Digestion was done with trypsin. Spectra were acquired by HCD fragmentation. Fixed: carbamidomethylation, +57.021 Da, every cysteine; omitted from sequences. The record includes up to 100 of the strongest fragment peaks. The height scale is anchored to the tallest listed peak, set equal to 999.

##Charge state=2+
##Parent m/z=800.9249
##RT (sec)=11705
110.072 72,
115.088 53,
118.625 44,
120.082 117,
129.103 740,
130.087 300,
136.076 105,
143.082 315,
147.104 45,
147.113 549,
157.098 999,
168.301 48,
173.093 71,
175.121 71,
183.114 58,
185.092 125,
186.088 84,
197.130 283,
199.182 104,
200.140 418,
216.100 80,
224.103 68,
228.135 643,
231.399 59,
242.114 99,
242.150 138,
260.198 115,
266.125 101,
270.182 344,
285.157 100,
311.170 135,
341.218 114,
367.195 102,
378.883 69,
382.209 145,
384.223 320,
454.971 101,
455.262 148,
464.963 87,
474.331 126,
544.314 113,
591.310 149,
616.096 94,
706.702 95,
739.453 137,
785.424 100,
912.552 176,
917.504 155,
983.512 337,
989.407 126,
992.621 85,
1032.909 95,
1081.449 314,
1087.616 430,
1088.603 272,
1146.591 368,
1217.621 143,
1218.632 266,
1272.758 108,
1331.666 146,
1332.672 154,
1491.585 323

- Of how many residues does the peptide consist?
  Peptide length = 13 residues.

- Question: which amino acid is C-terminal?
  Lysine, symbol K.

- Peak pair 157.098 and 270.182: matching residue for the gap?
  The gap is 113.084, which matches leucine or isoleucine (L/I), residue mass 113.084.

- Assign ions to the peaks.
  y1 +K: 147.113
y2 +L: 260.198
y4 +TL: 474.331
y6 +HQ: 739.453
y8 +DE: 983.512
y9 +Y: 1146.591
y10 +A: 1217.621
y11 +N: 1331.666
b1 +(carb)-L: 157.098
b2 +L: 270.182
b3 +N: 384.223
b4 +A: 455.262
y1-NH3: 130.087
b3-NH3: 367.195
a1: 129.103
internal-NA: 186.088
internal-LN-CO: 200.140
internal-LN: 228.135
internal-HQ: 266.125
imm H: 110.072
imm Y: 136.076
y11 M+1: 1332.672

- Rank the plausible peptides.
  (carb)-LLNAYDEHQTLLK, confident, 99%